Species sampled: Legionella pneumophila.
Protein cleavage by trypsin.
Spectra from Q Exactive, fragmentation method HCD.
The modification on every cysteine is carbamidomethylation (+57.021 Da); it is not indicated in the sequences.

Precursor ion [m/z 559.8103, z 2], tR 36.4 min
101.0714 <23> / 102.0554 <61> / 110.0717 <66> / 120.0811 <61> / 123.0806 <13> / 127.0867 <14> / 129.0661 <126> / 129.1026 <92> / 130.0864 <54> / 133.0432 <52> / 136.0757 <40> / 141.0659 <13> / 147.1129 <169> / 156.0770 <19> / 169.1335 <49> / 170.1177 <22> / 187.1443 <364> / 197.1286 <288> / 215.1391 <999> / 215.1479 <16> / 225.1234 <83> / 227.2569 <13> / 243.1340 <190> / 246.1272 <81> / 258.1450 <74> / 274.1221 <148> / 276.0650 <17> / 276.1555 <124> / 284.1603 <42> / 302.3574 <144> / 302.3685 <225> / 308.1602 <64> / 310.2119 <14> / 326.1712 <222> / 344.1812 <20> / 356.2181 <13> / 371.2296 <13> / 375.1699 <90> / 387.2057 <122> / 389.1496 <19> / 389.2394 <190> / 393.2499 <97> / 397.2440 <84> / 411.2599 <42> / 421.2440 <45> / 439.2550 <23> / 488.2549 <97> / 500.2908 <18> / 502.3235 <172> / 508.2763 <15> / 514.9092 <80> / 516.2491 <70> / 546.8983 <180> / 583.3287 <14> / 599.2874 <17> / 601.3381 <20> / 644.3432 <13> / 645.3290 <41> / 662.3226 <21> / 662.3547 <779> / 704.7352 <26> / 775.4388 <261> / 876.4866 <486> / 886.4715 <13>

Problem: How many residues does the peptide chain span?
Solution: It contains 9 residues.

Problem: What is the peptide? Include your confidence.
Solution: EITICILEK
How sure: 99%

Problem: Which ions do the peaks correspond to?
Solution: 102.0554 -> a1, 129.1026 -> y1-H2O, 130.0864 -> y1-NH3, 133.0432 -> immonium C(cam), 147.1129 -> y1, 215.1391 -> a2, 225.1234 -> b2-H2O, 243.1340 -> b2, 246.1272 -> int(IC-CO), 258.1450 -> y2-H2O, 274.1221 -> int(IC), 276.1555 -> y2, 326.1712 -> b3-H2O, 344.1812 -> b3, 356.2181 -> int(ILE), 371.2296 -> y3-H2O, 375.1699 -> int(TIC), 387.2057 -> int(ICI), 389.2394 -> y3, 439.2550 -> b4-H2O, 488.2549 -> int(ITIC), 500.2908 -> int(ICIL), 502.3235 -> y4, 516.2491 -> int(CILE), 599.2874 -> b5-H2O, 644.3432 -> y5-H2O, 645.3290 -> y5-NH3, 662.3547 -> y5, 775.4388 -> y6, 876.4866 -> y7

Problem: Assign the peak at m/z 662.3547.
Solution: m/z 662.3547 represents y5, namely the last 5 residues (CILEK), charge 1+.

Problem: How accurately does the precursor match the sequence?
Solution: Theoretical m/z = 559.8099, thus error = +0.7 ppm.

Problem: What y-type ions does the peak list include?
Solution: y1, y2, y3, y4, y5, y6 and y7.

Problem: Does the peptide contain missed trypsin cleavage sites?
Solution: None were missed.